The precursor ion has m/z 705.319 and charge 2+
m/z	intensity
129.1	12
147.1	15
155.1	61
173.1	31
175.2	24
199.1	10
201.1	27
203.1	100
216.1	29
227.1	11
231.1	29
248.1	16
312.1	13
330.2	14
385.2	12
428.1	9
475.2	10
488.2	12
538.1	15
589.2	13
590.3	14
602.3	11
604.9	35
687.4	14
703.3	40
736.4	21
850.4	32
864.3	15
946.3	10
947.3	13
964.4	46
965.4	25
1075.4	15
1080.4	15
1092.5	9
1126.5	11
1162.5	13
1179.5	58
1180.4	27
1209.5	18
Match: VMSQNFTNCHTK 99%
Elemental formula: C58H92N18O19S2; Monoisotopic mass: 1408.6228 Da; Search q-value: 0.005; Protein match: Ras GTPase-activating protein-binding protein 1 (G3BP1, Q13283); Residues: 65-76; Organism: Homo sapiens
Assignments: [(147.1, "y1"), (248.1, "y2"), (385.2, "y3"), (488.2, "y4"), (602.3, "y5"), (703.3, "y6"), (850.4, "y7"), (964.4, "y8"), (1092.5, "y9"), (1179.5, "y10"), (590.3, "y10++"), (231.1, "b2"), (1162.5, "b10"), (129.1, "y1-H2O"), (946.3, "y8-H2O"), (947.3, "y8-NH3"), (1075.4, "y9-NH3"), (428.1, "b4-H2O"), (203.1, "a2"), (965.4, "y8 iso1"), (1180.4, "y10 iso1")]

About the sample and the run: The sample was prepared from Homo sapiens. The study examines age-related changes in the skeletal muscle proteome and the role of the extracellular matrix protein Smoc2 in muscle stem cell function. The proteins had been digested by trypsin. Spectra from Orbitrap Fusion Lumos. Expect fragment mass errors of up to 0.5 m/z.